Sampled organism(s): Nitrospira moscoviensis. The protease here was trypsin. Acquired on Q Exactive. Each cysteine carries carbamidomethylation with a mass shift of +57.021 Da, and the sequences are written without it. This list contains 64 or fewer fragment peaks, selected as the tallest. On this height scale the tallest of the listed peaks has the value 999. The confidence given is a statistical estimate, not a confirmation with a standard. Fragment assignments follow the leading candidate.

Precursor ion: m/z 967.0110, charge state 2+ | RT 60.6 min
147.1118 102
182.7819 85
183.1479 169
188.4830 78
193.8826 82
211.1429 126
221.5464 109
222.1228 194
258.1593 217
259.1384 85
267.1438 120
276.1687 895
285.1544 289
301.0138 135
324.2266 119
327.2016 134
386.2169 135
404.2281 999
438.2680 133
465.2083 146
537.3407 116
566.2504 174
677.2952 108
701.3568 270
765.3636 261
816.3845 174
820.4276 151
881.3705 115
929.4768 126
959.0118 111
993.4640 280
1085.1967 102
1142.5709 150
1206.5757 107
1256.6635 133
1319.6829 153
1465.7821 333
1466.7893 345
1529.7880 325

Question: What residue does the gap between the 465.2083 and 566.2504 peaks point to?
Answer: That is a gap of 101.0421, so it matches threonine (T) (residue mass 101.0477).

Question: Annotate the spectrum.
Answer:
147.1118 → y1
465.2083 → y4
566.2504 → y5
765.3636 → y7
993.4640 → y9
1206.5757 → y11
1529.7880 → y14
276.1687 → b2
404.2281 → b3
677.2952 → y6-NH3
701.3568 → y7-CH4SO
816.3845 → y8-CH4SO
1142.5709 → y11-CH4SO
820.4276 → y15-H2O²⁺
258.1593 → b2-H2O
386.2169 → b3-H2O
183.1479 → int PI-CO
211.1429 → int PI
324.2266 → int PIL
327.2016 → int LNV
438.2680 → int PILN
537.3407 → int PILNV

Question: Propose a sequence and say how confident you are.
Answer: FKQPILNVLDAQTGM(ox)NK
Conf.: confident